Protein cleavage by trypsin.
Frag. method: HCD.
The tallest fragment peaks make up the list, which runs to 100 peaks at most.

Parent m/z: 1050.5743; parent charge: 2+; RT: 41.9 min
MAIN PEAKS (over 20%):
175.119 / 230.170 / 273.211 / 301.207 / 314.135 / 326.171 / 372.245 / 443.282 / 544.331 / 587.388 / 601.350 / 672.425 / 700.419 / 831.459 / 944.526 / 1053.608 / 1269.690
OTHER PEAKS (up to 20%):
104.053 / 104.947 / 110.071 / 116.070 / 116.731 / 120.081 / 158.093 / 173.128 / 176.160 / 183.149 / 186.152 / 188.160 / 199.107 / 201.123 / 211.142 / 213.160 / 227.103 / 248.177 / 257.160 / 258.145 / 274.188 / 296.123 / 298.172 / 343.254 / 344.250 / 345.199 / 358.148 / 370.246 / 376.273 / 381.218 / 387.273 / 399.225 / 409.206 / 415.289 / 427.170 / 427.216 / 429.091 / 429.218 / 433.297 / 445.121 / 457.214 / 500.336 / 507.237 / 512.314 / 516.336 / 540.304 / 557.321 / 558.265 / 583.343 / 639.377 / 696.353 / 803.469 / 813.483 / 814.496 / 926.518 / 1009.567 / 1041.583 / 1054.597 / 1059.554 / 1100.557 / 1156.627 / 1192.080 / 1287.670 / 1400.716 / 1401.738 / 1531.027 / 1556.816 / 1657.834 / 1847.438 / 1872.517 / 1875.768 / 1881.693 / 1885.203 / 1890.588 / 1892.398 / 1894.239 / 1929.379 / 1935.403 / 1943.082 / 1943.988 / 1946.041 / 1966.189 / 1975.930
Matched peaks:
  230.170 cleaved tag
  944.526 y8
  301.207 b1
  372.245 b2
  601.350 b5
  700.419 b6
  175.119 y1
  443.282 b3
  831.459 b7
  326.171 int PLD
  1269.690 y11
  273.211 a1
  672.425 a6
  587.388 y5
  544.331 b4
  314.135 int PES
  1156.627 b10
  344.250 a2
  227.103 int PE
  813.483 y7
  457.214 int MPLD
  296.123 int PES-H2O
  415.289 a3
  1400.716 y12
  257.160 y2-NH3
  516.336 a4
  158.093 y1-NH3
  540.304 int PESIL
  1556.816 y14
  583.343 b5-H2O
  1059.554 y9
  1287.670 b11
  104.053 imm M
  427.216 int PESI
  370.246 y3-NH3
  274.188 y2
  803.469 a7
  926.518 y8-H2O
  199.107 int PE-CO
  387.273 y3
  213.160 int LV
  201.123 int SI
  258.145 int TGV
  173.128 int SI-CO
Ranked matches:
- [+229.1629]-AAATGVMPLDMPESILVR, probability 90%
Formula: C89[13C]4H159N22[15N]O27S2 | Monoisotopic mass: 2099.1322 Da | Precursor mass error: +0.9 ppm | Bond coverage: 14 of 17 | Order not shown by the fragments: P8-L9, P12-E13, S14-I15